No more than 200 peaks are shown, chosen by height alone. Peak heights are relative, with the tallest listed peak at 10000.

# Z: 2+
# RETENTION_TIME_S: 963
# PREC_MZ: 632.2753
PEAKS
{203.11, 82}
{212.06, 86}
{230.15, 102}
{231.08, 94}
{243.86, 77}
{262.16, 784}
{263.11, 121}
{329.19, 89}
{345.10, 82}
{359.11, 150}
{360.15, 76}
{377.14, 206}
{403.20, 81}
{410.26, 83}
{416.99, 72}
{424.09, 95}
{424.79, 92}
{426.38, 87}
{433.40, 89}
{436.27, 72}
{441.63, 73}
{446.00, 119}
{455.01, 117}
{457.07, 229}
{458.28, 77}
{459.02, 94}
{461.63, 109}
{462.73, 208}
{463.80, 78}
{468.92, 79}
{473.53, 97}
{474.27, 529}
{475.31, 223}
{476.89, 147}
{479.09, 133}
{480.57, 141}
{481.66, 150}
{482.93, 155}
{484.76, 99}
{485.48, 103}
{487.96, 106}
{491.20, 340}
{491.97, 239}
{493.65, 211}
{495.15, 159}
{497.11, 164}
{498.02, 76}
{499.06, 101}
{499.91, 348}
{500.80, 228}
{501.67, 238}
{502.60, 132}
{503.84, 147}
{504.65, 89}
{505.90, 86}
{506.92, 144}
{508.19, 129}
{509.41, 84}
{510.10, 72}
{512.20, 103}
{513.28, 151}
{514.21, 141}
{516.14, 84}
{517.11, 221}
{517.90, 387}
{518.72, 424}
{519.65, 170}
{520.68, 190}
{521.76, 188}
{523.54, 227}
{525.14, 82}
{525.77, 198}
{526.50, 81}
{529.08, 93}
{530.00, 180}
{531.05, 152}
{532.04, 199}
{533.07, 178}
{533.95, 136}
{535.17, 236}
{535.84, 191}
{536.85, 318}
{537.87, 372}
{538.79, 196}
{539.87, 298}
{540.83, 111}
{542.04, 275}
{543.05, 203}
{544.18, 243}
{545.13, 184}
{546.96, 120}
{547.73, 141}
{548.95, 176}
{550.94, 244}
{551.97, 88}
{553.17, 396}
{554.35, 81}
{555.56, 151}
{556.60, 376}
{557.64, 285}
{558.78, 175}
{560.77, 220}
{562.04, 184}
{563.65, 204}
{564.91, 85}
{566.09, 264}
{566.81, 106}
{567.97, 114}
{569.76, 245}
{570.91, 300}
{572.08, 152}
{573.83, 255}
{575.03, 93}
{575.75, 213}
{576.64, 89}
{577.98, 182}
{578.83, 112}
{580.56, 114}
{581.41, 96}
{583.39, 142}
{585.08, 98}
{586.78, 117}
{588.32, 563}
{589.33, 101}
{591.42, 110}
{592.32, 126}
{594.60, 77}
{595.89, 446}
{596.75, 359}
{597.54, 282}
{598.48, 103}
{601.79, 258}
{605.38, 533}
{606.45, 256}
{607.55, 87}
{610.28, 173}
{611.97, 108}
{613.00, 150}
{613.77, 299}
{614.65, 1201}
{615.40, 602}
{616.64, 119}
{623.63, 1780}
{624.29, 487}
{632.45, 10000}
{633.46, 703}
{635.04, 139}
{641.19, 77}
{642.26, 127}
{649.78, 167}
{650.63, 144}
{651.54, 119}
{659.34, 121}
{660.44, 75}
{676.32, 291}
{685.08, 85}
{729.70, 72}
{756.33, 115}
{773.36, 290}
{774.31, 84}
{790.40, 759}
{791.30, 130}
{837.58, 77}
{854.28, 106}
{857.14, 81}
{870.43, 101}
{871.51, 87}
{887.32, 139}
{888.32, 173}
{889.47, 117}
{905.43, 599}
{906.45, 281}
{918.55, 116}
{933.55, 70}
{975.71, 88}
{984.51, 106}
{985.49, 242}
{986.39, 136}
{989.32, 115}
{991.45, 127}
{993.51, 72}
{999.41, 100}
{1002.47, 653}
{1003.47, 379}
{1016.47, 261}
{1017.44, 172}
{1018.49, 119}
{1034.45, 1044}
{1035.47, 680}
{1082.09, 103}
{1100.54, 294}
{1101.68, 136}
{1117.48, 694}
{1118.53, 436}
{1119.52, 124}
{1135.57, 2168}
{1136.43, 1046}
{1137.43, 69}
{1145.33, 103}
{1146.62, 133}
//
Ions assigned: 230.15 (b2) | 262.16 (y2) | 377.14 (y3) | 474.27 (b4) | 475.31 (b4 isotope) | 491.20 (y4) | 517.90 (y9^2+) | 588.32 (b5) | 589.33 (b5 isotope) | 605.38 (y5) | 606.45 (y5 isotope) | 623.63 (prec-H2O^2+) | 676.32 (y6) | 756.33 (b7-NH3) | 773.36 (b7) | 774.31 (b7 isotope) | 790.40 (y7) | 791.30 (y7 isotope) | 870.43 (b8-NH3) | 905.43 (y8) | 906.45 (y8 isotope) | 1002.47 (b9) | 1003.47 (b9 isotope) | 1016.47 (y9-H2O) | 1017.44 (y9-H2O isotope) | 1034.45 (y9) | 1035.47 (y9 isotope) | 1117.48 (b10) | 1135.57 (y10) | 1136.43 (y10 isotope)
Proposed peptides:
1) KTEDNANNDDK, 99%
Formula: C48H78N16O24; Theoretical neutral mass: 1262.5375 Da; Mass error: -1.1 ppm; Cleavages seen: 10 of 10; Measured neutral mass: 1262.536 Da; Order not fixed by the main ion series: none

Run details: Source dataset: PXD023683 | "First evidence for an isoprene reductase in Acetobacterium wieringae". Sample details: organism: enrichment culture (Acetobacterium wieringae and Comamonas sp.); material: cells; medium: H2/bicarbonate minimal medium; treatment: no isoprene; time: 10 days. Cleavage enzyme: trypsin. The fragmentation method was HCD, and the measurements were made on Orbitrap Fusion Lumos. Low-resolution MS/MS; allow 0.5 m/z on fragment masses.